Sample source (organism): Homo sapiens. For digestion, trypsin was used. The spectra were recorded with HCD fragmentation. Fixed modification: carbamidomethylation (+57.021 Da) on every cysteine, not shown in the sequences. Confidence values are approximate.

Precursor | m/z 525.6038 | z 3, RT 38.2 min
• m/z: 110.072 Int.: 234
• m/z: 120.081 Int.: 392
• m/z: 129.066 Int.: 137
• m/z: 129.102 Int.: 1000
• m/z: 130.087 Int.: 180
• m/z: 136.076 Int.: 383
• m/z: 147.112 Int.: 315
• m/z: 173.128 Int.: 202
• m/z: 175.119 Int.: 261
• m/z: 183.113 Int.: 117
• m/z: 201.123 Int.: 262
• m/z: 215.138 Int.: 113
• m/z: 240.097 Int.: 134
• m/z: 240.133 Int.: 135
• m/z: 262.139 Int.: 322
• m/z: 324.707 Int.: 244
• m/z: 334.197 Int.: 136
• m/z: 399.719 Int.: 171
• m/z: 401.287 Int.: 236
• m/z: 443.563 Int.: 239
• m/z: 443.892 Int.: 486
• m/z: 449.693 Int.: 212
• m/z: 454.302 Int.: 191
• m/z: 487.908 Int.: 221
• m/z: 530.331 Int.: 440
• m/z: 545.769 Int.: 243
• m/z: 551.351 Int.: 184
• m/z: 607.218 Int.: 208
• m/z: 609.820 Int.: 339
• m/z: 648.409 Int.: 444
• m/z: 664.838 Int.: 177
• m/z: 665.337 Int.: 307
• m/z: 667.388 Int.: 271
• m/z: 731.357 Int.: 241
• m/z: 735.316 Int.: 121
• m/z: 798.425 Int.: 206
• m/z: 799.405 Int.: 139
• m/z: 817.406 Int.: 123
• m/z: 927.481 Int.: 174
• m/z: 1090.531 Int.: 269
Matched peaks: imm(H) (110.072), imm(Y) (136.076), y1 (175.119), a2 (201.123), y5++ (334.197), y6++ (399.719), y3 (401.287), y11+++ (487.908), y4 (530.331), y8++ (545.769), y9++ (609.820), y10-H2O++ (664.838), y10-NH3++ (665.337), y5 (667.388), y11++ (731.357), y6 (798.425), y7 (927.481), y8 (1090.531)
ID: LDQKYEMHELLR (0.99)
Mods: none | Molecular formula: C69H111N19O21S | Calculated monoisotopic mass: 1573.7923 Da | Precursor mass error: -1.7 ppm | Bonds covered: 9 of 11 | Protein's organism: Homo sapiens | Observed mass: 1573.790 Da